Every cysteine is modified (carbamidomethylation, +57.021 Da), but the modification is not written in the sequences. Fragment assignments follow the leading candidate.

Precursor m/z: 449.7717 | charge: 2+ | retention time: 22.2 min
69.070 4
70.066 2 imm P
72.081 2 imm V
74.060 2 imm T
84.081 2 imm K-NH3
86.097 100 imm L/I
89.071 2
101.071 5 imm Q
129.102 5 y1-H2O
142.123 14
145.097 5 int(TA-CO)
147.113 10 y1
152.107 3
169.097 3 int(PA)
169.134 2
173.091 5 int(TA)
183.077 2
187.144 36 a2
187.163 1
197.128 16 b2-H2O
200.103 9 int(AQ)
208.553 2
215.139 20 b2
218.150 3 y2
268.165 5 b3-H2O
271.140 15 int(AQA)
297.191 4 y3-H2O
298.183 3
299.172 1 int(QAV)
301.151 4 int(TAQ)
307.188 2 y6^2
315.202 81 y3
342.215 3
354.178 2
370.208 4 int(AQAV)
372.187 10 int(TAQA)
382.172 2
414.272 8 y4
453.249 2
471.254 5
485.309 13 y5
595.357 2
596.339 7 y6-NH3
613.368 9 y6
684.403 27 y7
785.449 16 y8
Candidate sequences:
  ITAQAVPAK: 99%
Formula: C40H71N11O12
Calculated mass: 897.5284 Da
Share of listed intensity explained: 90%
Bond coverage: 8 of 8
Precursor neutral mass: 897.529 Da
Order not shown by the fragments: none

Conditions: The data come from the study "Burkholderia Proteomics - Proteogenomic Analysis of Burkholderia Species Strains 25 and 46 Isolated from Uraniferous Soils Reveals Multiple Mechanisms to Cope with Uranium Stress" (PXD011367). Sample origin: Burkholderia sp. H5.7(2011). The sample: strain: SRS-46; genome: SAMN08567954; material: cells; treatment: uranyl nitrate; dose: 1000 µM uranium; time: 1 day; medium: 4 M medium with 0.04% yeast extract. Enzyme: trypsin. The mass spectrometer used for acquisition was Q Exactive.